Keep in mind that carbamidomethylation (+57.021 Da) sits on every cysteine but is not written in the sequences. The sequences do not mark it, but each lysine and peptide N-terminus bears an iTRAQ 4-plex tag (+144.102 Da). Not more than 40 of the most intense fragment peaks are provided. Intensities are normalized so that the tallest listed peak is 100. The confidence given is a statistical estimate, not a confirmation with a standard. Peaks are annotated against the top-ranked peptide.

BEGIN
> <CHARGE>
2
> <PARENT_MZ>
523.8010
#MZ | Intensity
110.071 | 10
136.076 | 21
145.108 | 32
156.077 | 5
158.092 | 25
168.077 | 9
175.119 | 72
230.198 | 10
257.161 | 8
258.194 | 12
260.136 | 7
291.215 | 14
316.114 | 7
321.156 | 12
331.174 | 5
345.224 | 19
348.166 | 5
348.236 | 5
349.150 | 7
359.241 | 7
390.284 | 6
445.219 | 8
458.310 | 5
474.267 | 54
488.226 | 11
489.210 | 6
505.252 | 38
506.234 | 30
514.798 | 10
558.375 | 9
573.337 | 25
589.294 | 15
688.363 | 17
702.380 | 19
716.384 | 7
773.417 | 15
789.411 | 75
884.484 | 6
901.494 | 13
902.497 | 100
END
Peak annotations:
- 175.12: y1
- 345.22: y3
- 474.27: y4
- 589.29: y5
- 688.36: y6
- 789.41: y7
- 258.19: b1
- 359.24: b2
- 458.31: b3
- 573.34: b4
- 702.38: b5
- 773.42: b6
- 158.09: y1-NH3
- 257.16: y2-NH3
- 230.20: a1
- 514.80: precursor-H2O++
- 316.11: internal-DEA
- 145.11: cleaved tag
Possible identities:
* LTVDEAVR, probability 99%
Modifications: only the fixed ones; Chemical formula: C42[13C]3H79N12[15N]O15; Calculated monoisotopic mass: 1045.5890 Da; Bond coverage: 7 of 7; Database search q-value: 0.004; Order not fixed by the main ion series: none

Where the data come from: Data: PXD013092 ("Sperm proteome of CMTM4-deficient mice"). organism=Mus musculus. Enzyme used for proteolysis: trypsin. Run on Q Exactive.